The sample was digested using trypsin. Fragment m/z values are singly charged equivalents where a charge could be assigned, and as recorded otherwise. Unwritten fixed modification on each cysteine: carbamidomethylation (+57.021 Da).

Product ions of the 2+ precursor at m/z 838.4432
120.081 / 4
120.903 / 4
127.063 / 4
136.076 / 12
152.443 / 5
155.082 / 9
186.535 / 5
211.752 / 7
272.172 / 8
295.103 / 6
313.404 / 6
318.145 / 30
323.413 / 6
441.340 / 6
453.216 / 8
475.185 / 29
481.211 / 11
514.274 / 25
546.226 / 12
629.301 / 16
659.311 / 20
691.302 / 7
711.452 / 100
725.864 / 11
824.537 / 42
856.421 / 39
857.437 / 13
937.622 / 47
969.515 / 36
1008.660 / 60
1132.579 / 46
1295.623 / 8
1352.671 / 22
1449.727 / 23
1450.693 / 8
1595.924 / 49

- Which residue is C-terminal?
  Arginine, R.

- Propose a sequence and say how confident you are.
  LLPGYYLNLDQNPR (99%)

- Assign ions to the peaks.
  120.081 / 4 unknown
120.903 / 4 unknown
127.063 / 4 unknown
136.076 / 12 Y immonium
152.443 / 5 unknown
155.082 / 9 unknown
186.535 / 5 unknown
211.752 / 7 unknown
272.172 / 8 y2
295.103 / 6 unknown
313.404 / 6 unknown
318.145 / 30 internal-PGY
323.413 / 6 unknown
441.340 / 6 unknown
453.216 / 8 unknown
475.185 / 29 unknown
481.211 / 11 internal-PGYY
514.274 / 25 y4
546.226 / 12 unknown
629.301 / 16 y5
659.311 / 20 unknown
691.302 / 7 unknown
711.452 / 100 unknown
725.864 / 11 unknown
824.537 / 42 unknown
856.421 / 39 y7
857.437 / 13 unknown
937.622 / 47 unknown
969.515 / 36 y8
1008.660 / 60 unknown
1132.579 / 46 y9
1295.623 / 8 y10
1352.671 / 22 y11
1449.727 / 23 y12
1450.693 / 8 unknown
1595.924 / 49 unknown

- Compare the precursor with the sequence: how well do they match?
  Error in ppm: -0.7 (calculated m/z 838.4438).